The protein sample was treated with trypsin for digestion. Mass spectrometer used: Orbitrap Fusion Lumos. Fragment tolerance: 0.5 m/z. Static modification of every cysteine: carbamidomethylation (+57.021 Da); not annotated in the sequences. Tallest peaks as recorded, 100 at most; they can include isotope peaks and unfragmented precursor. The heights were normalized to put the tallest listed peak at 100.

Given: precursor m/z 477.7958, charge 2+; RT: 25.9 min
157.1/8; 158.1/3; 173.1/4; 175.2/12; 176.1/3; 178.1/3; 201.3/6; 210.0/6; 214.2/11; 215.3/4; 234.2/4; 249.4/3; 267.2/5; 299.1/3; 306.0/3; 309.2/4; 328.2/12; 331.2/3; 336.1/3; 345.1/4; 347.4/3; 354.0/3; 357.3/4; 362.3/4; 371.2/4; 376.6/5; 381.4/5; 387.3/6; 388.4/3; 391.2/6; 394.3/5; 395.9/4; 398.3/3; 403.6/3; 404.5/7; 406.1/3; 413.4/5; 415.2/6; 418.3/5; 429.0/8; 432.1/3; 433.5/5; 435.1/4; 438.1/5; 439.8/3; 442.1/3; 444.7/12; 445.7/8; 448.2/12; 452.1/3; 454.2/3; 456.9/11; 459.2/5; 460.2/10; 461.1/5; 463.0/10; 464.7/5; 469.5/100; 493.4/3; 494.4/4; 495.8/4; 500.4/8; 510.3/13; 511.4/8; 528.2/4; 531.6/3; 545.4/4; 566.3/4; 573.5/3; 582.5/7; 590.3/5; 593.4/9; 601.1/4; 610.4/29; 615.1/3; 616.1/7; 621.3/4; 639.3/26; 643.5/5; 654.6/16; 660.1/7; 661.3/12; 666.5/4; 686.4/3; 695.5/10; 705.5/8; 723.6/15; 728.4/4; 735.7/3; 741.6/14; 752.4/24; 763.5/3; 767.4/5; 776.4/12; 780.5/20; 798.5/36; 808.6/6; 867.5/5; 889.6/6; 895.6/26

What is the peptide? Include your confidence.
RGSPLVLGR, near certain

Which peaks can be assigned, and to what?
175.2 y(1); 214.2 b(2); 398.3 b(4); 493.4 b(5)-18; 494.4 b(5)-17; 593.4 b(6)-17; 610.4 b(6); 654.6 y(6); 695.5 a(7); 723.6 b(7); 741.6 y(7); 763.5 b(8)-17; 780.5 b(8); 798.5 y(8)

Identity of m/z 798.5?
m/z 798.5 is assigned as y(8), that is, the last 8 residues (GSPLVLGR), charge 1+.

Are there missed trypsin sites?
Yes, 1; the enzyme did not cut after R1.

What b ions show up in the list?
b2, b4, b6, b7 and b8.